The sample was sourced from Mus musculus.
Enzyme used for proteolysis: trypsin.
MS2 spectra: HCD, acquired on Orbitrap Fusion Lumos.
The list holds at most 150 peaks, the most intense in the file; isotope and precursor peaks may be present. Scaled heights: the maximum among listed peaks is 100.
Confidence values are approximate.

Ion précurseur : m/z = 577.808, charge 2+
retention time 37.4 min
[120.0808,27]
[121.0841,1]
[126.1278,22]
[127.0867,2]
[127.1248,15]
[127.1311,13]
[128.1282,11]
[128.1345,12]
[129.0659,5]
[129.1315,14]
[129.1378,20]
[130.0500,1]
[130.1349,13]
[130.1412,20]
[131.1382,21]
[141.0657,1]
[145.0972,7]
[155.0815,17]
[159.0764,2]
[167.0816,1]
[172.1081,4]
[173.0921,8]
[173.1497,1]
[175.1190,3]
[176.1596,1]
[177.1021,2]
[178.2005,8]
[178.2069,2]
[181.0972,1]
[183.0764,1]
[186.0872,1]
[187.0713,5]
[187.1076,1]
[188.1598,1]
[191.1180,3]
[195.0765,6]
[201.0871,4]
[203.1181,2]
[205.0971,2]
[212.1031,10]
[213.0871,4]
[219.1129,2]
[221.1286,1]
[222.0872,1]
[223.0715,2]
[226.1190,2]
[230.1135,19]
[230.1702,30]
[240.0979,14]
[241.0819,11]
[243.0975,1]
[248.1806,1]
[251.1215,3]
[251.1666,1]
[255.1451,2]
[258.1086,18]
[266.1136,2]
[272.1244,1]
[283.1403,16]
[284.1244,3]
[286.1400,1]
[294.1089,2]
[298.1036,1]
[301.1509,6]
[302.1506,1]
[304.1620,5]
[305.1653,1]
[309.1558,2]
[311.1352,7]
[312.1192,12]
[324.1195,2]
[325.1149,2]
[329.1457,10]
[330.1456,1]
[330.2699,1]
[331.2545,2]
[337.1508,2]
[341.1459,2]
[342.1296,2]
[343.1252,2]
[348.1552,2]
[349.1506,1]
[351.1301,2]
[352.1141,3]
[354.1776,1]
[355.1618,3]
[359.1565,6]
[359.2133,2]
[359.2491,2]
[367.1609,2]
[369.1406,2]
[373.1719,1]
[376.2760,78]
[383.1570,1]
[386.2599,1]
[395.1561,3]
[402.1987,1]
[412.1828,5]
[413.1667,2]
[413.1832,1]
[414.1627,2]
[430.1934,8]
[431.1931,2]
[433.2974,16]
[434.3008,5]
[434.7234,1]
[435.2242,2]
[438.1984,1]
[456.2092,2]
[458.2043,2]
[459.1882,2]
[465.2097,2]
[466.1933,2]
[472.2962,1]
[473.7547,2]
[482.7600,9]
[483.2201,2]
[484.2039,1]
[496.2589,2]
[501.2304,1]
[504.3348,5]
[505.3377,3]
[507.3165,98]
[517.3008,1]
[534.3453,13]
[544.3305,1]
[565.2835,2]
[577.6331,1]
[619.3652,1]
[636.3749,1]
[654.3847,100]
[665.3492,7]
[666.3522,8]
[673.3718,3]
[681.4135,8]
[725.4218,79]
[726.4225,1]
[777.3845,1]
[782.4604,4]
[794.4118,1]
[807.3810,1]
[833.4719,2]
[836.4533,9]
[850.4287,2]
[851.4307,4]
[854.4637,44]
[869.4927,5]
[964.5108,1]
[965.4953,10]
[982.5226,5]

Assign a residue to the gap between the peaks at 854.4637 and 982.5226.
Difference 128.0589, in line with glutamine (Q) (residue mass 128.0586).

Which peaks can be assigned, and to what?
120.0808 immonium F | 121.0841 immonium F isotope | 126.1278 reporter | 127.1248 reporter | 127.1311 reporter | 128.1282 reporter | 128.1345 reporter | 129.1315 reporter | 129.1378 reporter | 130.1349 reporter | 130.1412 reporter | 131.1382 reporter | 145.0972 a2+ | 155.0815 b2-H2O+ | 173.0921 b2+ | 183.0764 internal-EA-H2O | 191.1180 internal-AF-CO | 201.0871 internal-EA | 212.1031 internal-TQ-H2O | 219.1129 internal-AF | 230.1135 internal-TQ | 230.1702 tag ion | 240.0979 internal-QE-H2O | 258.1086 internal-QE | 283.1403 b3-H2O+ | 284.1244 b3-NH3+ | 301.1509 b3+ | 311.1352 internal-QEA-H2O | 329.1457 internal-QEA | 330.1456 internal-EAF-H2O | 341.1459 internal-TQE-H2O | 348.1552 internal-EAF | 359.1565 internal-TQE | 359.2491 y1-NH3+ | 376.2760 y1+ | 402.1987 a4+ | 412.1828 b4-H2O+ | 413.1667 b4-NH3+ | 413.1832 b4-H2O+ isotope | 430.1934 b4+ | 431.1931 b4+ isotope | 482.7600 y6-H2O++ | 483.2201 b5-H2O+ | 484.2039 b5-NH3+ | 501.2304 b5+ | 507.3165 y2+ | 636.3749 y3-H2O+ | 654.3847 y3+ | 725.4218 y4+ | 726.4225 y4+ isotope | 836.4533 y5-H2O+ | 854.4637 y5+ | 964.5108 y6-H2O+ | 965.4953 y6-NH3+ | 982.5226 y6+

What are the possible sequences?
ATQEAFMK(tmt) (prob. 99%)